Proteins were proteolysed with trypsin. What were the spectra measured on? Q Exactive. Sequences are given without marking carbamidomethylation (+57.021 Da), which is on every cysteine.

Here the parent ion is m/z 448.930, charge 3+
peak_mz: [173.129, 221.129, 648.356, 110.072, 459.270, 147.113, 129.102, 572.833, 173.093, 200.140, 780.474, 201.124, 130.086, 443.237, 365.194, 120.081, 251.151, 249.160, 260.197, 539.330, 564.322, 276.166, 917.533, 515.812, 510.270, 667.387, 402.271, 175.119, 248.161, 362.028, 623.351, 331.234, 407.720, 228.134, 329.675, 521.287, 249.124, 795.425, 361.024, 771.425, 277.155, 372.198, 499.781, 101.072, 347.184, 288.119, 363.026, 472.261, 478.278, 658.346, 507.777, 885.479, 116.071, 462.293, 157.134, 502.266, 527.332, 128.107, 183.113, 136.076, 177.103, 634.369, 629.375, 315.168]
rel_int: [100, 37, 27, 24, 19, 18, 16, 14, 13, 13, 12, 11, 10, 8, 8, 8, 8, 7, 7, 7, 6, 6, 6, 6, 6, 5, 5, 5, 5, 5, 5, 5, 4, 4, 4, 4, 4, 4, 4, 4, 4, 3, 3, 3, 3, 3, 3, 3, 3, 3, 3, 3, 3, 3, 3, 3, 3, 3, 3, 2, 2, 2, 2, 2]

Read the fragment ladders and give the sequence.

The precursor, m/z 448.930 with charge state 3+, has neutral mass 1343.768 Da.

y series read C-terminus first; origin at water plus a proton (19.018):
y1 147.113: +128.095 = K
y2 260.197: +113.084 = L/I
y3 331.234: +71.037 = A
y4 402.271: +71.037 = A
y5 539.330: +137.059 = H
y6 667.387: +128.057 = Q
y7 780.474: +113.087 = L/I
y8 917.533: +137.059 = H
Remaining mass between the last y ion and MH+: 427.24 = an open gap

Reading the b ions from the N-terminus, with a proton (1.007) as the start:
b2 201.124: +200.117 = possibly L/I + S, or T + V
b3 315.168: +114.044 = N

Given the precursor mass, the b ion at 315.168 and the y ion at 917.533 break bonds that are 113.08 apart: L/I

These singly charged ions give only part of the sequence: [gap 200.117]NLHLQHAALK. Each L may be isoleucine.

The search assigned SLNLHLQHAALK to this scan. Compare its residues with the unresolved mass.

200.117: SL, 200.116 by calculation
The peptide's calculated mass is 1343.767 Da.

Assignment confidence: 99%
Fragment matches: 173.13: a2+ | 110.07: H immonium | 459.27: y8++ | 147.11: y1+ | 129.10: y1-H2O+ | 572.83: y10++ | 200.14: int. LN-CO | 780.47: y7+ | 201.12: b2+ | 130.09: y1-NH3+ | 365.19: int. NLH | 251.15: int. LH | 260.20: y2+ | 539.33: y5+ | 564.32: y10-NH3++ | 917.53: y8+ | 515.81: y9++ | 667.39: y6+ | 402.27: y4+ | 331.23: y3+ | 228.13: int. LN | 101.07: Q immonium | 472.26: b8++ | 478.28: int. LNLH | 507.78: b9++ | 183.11: b2-H2O+ | 629.38: y11++ | 315.17: b3+